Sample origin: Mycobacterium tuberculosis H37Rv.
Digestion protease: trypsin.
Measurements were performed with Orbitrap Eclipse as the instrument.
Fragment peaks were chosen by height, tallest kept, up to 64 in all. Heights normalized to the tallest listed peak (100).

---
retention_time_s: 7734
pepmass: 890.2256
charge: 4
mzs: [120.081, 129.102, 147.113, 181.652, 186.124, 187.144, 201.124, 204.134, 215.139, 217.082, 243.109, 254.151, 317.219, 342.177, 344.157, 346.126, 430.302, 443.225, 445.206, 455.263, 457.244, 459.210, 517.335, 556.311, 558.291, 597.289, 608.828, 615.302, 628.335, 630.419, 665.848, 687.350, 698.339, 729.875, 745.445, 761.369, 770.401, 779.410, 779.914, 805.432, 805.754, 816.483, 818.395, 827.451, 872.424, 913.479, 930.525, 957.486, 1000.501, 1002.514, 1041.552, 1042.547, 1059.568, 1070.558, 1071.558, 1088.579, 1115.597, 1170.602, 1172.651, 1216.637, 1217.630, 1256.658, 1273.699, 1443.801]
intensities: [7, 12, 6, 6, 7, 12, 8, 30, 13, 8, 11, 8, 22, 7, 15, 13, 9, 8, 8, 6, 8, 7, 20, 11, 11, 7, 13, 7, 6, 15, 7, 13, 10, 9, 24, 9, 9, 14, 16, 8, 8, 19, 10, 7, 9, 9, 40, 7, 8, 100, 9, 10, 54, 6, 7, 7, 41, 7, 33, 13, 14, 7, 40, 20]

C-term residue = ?
Lysine (K).

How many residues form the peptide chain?
Number of residues: 34.

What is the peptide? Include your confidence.
KAMLQDMAILTGGQVISEEVGLTLENADLSLLGK (0.99)

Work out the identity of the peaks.
y1-H2O (129.102) | y1 (147.113) | y2-H2O (186.124) | LT-CO internal (187.144) | IS internal (201.124) | y2 (204.134) | LT internal (215.139) | SE internal (217.082) | GGQ internal (243.109) | y3 (317.219) | GGQV internal (342.177) | TGGQ internal (344.157) | SEE internal (346.126) | y4 (430.302) | ISEE internal (459.210) | y5 (517.335) | b11(2+) (608.828) | b12-H2O(2+) (628.335) | y6 (630.419) | b13(2+) (665.848) | b6 (687.350) | b14(2+) (729.875) | y7 (745.445) | b15-H2O(2+) (770.401) | b15(2+) (779.410) | b15(2+) isotope (779.914) | y8 (816.483) | b7 (818.395) | y9 (930.525) | b9 (1002.514) | y10-H2O (1041.552) | y10-NH3 (1042.547) | y10 (1059.568) | b10 (1115.597) | y11 (1172.651) | b11 (1216.637) | b11 isotope (1217.630) | y12 (1273.699) | y14 (1443.801)

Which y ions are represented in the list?
y1, y2, y3, y4, y5, y6, y7, y8, y9, y10, y11, y12 and y14.

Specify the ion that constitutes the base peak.
The signal at m/z 1002.514 corresponds to b9, namely the first 9 residues (KAMLQDMAI), charge 1+.

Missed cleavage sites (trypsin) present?
The peptide has 1, after K1.